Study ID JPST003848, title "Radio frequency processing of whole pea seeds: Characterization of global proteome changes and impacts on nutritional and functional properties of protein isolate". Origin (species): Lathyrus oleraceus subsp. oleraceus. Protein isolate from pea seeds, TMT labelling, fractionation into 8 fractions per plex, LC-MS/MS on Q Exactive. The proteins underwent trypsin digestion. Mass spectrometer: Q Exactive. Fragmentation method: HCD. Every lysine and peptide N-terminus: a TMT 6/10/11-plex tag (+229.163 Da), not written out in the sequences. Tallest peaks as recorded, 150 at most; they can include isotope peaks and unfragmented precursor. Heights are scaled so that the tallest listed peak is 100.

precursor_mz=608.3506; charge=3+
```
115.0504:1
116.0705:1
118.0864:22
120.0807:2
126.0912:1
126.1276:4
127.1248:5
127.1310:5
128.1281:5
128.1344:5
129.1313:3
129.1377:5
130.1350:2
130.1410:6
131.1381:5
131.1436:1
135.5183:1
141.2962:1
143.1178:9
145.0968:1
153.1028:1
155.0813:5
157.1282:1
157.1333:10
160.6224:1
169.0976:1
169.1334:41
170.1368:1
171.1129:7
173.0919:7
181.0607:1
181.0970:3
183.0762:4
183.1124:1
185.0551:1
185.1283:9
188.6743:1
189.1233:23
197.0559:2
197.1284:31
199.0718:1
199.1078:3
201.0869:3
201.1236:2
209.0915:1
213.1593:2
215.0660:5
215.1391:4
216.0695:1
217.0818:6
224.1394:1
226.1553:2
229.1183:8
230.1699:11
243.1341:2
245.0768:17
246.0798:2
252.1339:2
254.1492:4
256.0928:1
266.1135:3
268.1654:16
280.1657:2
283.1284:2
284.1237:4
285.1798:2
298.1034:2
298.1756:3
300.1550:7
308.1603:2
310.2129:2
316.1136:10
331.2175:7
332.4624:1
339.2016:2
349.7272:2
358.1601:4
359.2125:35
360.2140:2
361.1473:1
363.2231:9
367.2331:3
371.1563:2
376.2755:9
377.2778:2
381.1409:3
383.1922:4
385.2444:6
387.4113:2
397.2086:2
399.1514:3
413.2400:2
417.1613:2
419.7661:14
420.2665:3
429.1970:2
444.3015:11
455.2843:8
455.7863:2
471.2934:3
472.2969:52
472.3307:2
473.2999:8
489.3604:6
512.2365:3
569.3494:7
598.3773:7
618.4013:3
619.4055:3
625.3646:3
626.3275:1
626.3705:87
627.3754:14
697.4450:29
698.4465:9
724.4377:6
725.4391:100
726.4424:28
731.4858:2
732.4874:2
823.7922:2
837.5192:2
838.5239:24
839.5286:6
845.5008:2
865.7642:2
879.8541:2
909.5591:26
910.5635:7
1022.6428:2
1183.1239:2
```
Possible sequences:
  ELPGVLALDEATPVAV: 0.99
Modifications: only the fixed ones
Formula: C80[13C]4H140N17[15N]O26
Error: +0.5 ppm
Explained intensity: 81%
Cleavages seen: 11 of 15
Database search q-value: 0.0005
Organism: Pisum sativum
Residues the ladder does not order: D9-T12, P13-V14
Fragment assignments:
- y1, 118.0864
- y2, 189.1233
- y4, 385.2444
- b1, 359.2125
- b2, 472.2969
- b3, 569.3494
- b4, 626.3705
- b5, 725.4391
- b6, 838.5239
- b7, 909.5591
- b8, 1022.6428
- y2-H2O, 171.1129
- y4-H2O, 367.2331
- a1, 331.2175
- a2, 444.3015
- a4, 598.3773
- a5, 697.4450
- int. AT-CO, 145.0968
- int. PG, 155.0813
- int. LA-CO, 157.1333
- int. PV-CO, 169.1334
- int. AT, 173.0919
- int. TP-H2O, 181.0970
- int. EA-H2O, 183.0762
- int. LA, 185.1283
- int. PV, 197.1284
- int. TP, 199.1078
- int. EA, 201.0869
- int. LD-CO, 201.1236
- int. VL, 213.1593
- int. DE-CO, 217.0818
- int. LD, 229.1183
- int. DE, 245.0768
- int. PGV, 254.1492
- int. LPG, 268.1654
- int. TPV-H2O, 280.1657
- int. DEA-H2O, 298.1034
- int. TPV, 298.1756
- int. ALD, 300.1550
- int. DEA, 316.1136
- int. LDE, 358.1601
- int. LALD, 413.2400
- int. DEAT, 417.1613
- int. ALDE, 429.1970
- tag ion, 230.1699
- reporter ion, 126.1276
- reporter ion, 127.1248
- reporter ion, 127.1310
- reporter ion, 128.1281
- reporter ion, 128.1344
- reporter ion, 129.1313
- reporter ion, 129.1377
- reporter ion, 130.1350
- reporter ion, 130.1410
- reporter ion, 131.1381
- reporter ion, 131.1436
- int. PV-CO isotope, 170.1368
- int. DE isotope, 246.0798
- b1 isotope, 360.2140
- b2 isotope, 473.2999
- b4 isotope, 627.3754
- a5 isotope, 698.4465
- b5 isotope, 726.4424
- b6 isotope, 839.5286
- b7 isotope, 910.5635